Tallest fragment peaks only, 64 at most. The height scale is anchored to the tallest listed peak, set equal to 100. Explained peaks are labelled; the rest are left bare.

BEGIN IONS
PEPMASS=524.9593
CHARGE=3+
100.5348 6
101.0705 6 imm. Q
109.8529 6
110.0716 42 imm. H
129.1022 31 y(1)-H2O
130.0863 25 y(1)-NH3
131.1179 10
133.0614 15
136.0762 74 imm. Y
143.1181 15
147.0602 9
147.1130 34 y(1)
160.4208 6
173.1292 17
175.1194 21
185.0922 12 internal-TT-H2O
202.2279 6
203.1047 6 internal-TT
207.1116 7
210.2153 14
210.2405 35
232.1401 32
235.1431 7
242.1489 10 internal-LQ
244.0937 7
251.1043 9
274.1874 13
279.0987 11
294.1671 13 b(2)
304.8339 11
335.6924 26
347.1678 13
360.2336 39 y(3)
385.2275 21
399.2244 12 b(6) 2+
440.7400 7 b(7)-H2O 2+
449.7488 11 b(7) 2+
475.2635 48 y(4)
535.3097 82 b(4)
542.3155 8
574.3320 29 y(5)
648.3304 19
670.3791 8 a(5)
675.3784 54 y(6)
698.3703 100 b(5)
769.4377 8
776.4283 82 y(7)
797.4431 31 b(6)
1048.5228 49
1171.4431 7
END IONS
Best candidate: HRLQYVTTVN(deam)GRK
Confidence: 0.99
Formula: C68H113N23O20
Calculated mass: 1571.8532 Da
Backbone bonds with an ion: 9 of 12
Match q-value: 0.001
Taxon: Bacillus subtilis
Neutral mass: 1571.856 Da
Order not fixed by the main ion series: H1-R2, L3-Q4, G11-R12

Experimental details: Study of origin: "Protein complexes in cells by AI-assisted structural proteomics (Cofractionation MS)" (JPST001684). The material is from Bacillus subtilis subsp. subtilis str. 168. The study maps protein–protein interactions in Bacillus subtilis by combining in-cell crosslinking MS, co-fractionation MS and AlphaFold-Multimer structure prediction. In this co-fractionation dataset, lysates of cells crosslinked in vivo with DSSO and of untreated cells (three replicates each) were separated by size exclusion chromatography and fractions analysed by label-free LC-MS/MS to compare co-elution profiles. Experimental condition: strain: 168. Digested with trypsin. Note that the instrument was Q Exactive.